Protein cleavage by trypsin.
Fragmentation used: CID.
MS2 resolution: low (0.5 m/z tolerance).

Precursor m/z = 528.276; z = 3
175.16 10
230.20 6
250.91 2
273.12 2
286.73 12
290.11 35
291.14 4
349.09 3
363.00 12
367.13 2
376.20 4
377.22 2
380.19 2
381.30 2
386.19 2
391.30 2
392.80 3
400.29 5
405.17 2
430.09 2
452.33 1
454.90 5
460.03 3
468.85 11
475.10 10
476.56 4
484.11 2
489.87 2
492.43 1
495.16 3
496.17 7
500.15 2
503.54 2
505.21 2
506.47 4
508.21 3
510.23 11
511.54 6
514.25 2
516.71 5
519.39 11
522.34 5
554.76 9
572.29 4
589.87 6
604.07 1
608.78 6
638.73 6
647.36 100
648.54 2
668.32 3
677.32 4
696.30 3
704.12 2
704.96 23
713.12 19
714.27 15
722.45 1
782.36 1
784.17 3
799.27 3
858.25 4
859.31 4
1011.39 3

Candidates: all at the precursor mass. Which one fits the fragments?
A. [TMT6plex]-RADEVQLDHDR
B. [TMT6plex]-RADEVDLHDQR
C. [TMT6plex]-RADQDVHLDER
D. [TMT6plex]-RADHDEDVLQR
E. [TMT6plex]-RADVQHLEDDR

E, namely [TMT6plex]-RADVQHLEDDR. Matched b and y ions by option: 10 for A, 9 for B, 7 for C, 8 for D and 16 for E.

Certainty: near certain
Ion assignments: y1 (175.16), y2-NH3 (273.12), b3 2+ (286.73), y2 (290.11), y6 2+ (392.80), b6 2+ (468.85), y8 2+ (506.47), y9-H2O 2+ (554.76), b3 (572.29), b8 2+ (589.87), y5 or b9 2+ (647.36), b10 2+ (704.96), y8 (1011.39)